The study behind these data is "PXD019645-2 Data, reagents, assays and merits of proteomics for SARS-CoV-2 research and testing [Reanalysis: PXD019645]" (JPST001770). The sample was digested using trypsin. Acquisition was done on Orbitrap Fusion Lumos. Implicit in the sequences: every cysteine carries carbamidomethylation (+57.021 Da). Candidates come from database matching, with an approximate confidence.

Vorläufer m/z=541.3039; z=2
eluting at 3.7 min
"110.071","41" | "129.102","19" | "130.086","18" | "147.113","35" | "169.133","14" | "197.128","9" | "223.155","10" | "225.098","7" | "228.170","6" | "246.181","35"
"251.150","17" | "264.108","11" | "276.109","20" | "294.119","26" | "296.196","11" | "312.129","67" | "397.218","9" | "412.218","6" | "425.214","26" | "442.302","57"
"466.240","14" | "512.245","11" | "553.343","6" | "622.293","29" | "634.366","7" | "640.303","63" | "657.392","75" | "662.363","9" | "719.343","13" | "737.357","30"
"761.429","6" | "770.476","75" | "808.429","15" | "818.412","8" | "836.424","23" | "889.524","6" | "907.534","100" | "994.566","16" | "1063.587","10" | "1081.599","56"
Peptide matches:
  SSHLSQPVVK, probability 0.99
Matched intensity: 93%
Bond coverage: 9 of 9
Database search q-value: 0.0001
Observed mass: 1080.593 Da
Order taken from the database: none
Identified fragments: imm(H) at 110.071 | y1-H2O at 129.102 | y1-NH3 at 130.086 | y1 at 147.113 | int. PV-CO at 169.133 | int. PV at 197.128 | int. HL-CO at 223.155 | int. SH at 225.098 | y2-H2O at 228.170 | y2 at 246.181 | int. HL at 251.150 | b3-H2O at 294.119 | int. PVV at 296.196 | b3 at 312.129 | a4 at 397.218 | int. SQPV at 412.218 | b4 at 425.214 | y4 at 442.302 | int. HLSQ at 466.240 | b5 at 512.245 | b6-H2O at 622.293 | b6 at 640.303 | y6 at 657.392 | b7-H2O at 719.343 | b7 at 737.357 | y7 at 770.476 | a8 at 808.429 | b8-H2O at 818.412 | b8 at 836.424 | y8-H2O at 889.524 | y8 at 907.534 | y9 at 994.566 | parent at 1081.599